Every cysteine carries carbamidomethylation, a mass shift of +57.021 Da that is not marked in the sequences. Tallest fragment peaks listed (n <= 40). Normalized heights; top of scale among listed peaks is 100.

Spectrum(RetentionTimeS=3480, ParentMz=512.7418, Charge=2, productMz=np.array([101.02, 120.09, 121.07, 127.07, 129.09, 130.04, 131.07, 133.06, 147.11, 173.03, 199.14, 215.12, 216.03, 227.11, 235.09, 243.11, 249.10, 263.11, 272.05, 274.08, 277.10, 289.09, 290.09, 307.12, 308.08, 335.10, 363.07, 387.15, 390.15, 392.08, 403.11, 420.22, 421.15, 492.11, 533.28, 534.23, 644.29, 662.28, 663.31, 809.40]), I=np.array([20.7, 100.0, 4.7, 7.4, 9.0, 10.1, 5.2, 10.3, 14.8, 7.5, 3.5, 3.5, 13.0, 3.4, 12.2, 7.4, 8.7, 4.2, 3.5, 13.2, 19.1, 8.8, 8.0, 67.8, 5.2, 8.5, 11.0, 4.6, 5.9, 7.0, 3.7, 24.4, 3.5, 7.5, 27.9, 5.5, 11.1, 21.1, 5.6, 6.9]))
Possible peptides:
* (carb)-GDFELLCK - 85%
* anything else - 15%
PTMs: carbamylation on the N-terminus
Share of listed intensity explained: 72%
Cleavages seen: 7 of 7
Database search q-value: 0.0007
Precursor neutral mass: 1023.469 Da
Marked peaks: b(1) = 101.02, imm F = 120.09, y(1)-H2O = 129.09, y(1)-NH3 = 130.04, y(1) = 147.11, b(2) = 216.03, y(2)-H2O = 289.09, y(2) = 307.12, a(3) = 335.10, b(3) = 363.07, y(3)-NH3 = 403.11, y(3) = 420.22, y(3) iso1 = 421.15, b(4) = 492.11, y(4) = 533.28, y(4) iso1 = 534.23, y(5)-H2O = 644.29, y(5) = 662.28, y(5) iso1 = 663.31, y(6) = 809.40

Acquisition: Digest: trypsin. The experiment used HCD for fragmentation. Fragment m/z values are accurate only to about 0.5.